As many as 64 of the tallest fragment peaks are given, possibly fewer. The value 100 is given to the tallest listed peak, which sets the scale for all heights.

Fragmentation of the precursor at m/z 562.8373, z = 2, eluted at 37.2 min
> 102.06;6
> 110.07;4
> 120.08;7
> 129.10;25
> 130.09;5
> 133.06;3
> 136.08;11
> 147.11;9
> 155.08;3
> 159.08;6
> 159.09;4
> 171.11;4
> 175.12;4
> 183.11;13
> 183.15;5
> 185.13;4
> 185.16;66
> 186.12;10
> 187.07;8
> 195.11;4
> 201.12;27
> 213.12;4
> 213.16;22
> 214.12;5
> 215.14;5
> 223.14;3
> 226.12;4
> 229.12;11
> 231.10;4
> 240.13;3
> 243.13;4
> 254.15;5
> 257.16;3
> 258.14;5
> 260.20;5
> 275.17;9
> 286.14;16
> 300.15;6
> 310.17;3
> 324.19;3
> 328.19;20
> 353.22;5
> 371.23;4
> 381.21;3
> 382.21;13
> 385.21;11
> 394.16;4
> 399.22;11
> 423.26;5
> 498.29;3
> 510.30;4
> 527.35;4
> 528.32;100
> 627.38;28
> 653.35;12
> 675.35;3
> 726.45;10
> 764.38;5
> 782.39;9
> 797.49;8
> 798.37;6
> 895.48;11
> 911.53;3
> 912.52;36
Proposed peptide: VLDAVVPGVQK [0.99]
Mods: none; Elemental formula: C51H89N13O15; Theoretical neutral mass: 1123.6601 Da; Precursor error: -0.1 ppm; Share of listed intensity explained: 67%; Bond coverage: 7 of 10; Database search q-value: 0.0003; Protein match: 3-isopropylmalate dehydrogenase (leuB, P9WKK9); Protein positions: 22-32; Taxon: Mycobacterium tuberculosis; Precursor neutral mass: 1123.660 Da
Fragment ions:
y1-H2O	129.10
y1-NH3	130.09
y1	147.11
int PG	155.08
int DA-CO	159.08
int AV	171.11
a2	185.16
int DA	187.07
b2	213.16
int VPG	254.15
y2-H2O	257.16
y2-NH3	258.14
y2	275.17
int DAV	286.14
int LDA	300.15
b3-H2O	310.17
b3	328.19
int VVPG	353.22
a4	371.23
b4-H2O	381.21
int PGVQ	382.21
int DAVV	385.21
b4	399.22
b5	498.29
y5	528.32
y6	627.38
y7	726.45
y8	797.49
y9	912.52
Probably mixed in: EVLETEYLK, charge 2, m/z 562.30; its peaks: b2 229.12, y2 260.20, y3 423.26, y5 653.35, y6 782.39, y7 895.48

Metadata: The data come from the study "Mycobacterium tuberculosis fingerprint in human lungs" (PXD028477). Organisms in this study: Homo sapiens and Mycobacterium tuberculosis H37Rv. Recorded for this sample: material: exhaled breath condensate; extract: total protein, trypsin digest. The peptides result from digestion with trypsin. The mass spectrometer used for acquisition was Q Exactive HF-X.